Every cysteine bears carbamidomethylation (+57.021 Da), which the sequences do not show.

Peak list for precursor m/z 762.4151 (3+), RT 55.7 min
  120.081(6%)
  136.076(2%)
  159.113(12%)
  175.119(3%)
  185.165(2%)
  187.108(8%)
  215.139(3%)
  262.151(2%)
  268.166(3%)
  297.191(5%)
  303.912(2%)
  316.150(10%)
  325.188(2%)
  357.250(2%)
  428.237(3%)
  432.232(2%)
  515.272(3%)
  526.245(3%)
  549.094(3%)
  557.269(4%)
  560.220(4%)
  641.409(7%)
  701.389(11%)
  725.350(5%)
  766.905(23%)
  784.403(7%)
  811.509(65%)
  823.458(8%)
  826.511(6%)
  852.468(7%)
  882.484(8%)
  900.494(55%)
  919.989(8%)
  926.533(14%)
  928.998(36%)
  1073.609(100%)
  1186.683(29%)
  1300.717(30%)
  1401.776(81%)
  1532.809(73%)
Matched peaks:
* 357.25 = y3 +PLK
* 641.41 = y5 +QR
* 811.51 = y7 +GI
* 926.53 = y8 +D
* 1073.61 = y9 +F
* 1186.68 = y10 +I
* 1300.72 = y11 +N
* 1401.78 = y12 +T
* 701.39 = y12^2+
* 1532.81 = y13 +M
* 766.91 = y13^2+
* 823.46 = y14^2+ +I
* 900.49 = y16^2+ +PG
* 929.00 = y17^2+ +G
* 187.11 = b2 +SV
* 316.15 = b3 +E
* 919.99 = y17-H2O^2+
* 159.11 = a2
* 268.17 = int LGP
* 325.19 = int LGPG
* 120.08 = imm(F)
Peptide: SVELGPGIMTNIFDGIQRPLK
ID confidence: very high
Modifications: none
Chemical formula: C102H169N27O30S
Monoisotopic mass: 2284.2249 Da
Intensity explained: 89%
Protein: H(+)-transporting two-sector ATPase (PPAR00522_LOCUS7494, A0A6U0VAK8)
Position in protein: 78-98
Specificity: one end was not made by the enzyme
Residues the ladder does not order: S1-V2, P6-G7, G15-I16, Q17-R18, P19-K21

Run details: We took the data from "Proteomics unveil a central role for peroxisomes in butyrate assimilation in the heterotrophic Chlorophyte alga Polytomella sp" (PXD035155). The sample comes from Polytomella sp. SAG 198.80. Sample details: strain: SAG 198.80; material: cells; medium: HBP medium with butyrate (1 gC/L); time: exponential growth phase. Protease: trypsin. For these measurements the instrument was Q Exactive HF.